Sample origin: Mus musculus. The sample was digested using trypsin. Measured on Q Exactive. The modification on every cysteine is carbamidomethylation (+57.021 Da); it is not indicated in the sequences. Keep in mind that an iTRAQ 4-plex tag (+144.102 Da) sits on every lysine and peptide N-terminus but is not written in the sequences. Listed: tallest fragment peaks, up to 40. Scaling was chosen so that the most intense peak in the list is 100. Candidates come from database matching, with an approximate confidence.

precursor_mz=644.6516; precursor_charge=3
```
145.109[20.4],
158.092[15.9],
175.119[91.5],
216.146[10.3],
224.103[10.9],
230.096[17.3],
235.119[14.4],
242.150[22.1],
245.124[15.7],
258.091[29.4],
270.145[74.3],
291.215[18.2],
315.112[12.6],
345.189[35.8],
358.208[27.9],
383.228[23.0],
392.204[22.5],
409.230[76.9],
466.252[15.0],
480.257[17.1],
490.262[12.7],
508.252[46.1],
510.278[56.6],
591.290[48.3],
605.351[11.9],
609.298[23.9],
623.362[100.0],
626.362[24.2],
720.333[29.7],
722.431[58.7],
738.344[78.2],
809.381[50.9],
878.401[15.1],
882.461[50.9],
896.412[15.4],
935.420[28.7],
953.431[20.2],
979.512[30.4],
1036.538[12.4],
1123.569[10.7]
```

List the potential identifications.
AEYTEASGPCVLTPHR, near certain, 99%

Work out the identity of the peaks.
145.11 = intact tag, 158.09 = y1-NH3, 175.12 = y1, 216.15 = b1, 230.10 = int(PC-CO), 235.12 = int(PH), 258.09 = int(PC), 315.11 = int(GPC), 345.19 = b2, 392.20 = y3-NH3, 409.23 = y3, 480.26 = a3, 490.26 = y8 2+, 508.25 = b3, 510.28 = y4, 591.29 = b4-H2O, 605.35 = y5-H2O, 609.30 = b4, 623.36 = y5, 720.33 = b5-H2O, 722.43 = y6, 738.34 = b5, 809.38 = b6, 878.40 = b7-H2O, 882.46 = y7, 896.41 = b7, 935.42 = b8-H2O, 953.43 = b8, 979.51 = y8, 1036.54 = y9, 1123.57 = y10

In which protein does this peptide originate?
2-aminoethanethiol dioxygenase (Ado, Q6PDY2), residues 160 to 175.

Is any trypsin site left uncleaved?
The peptide contains none.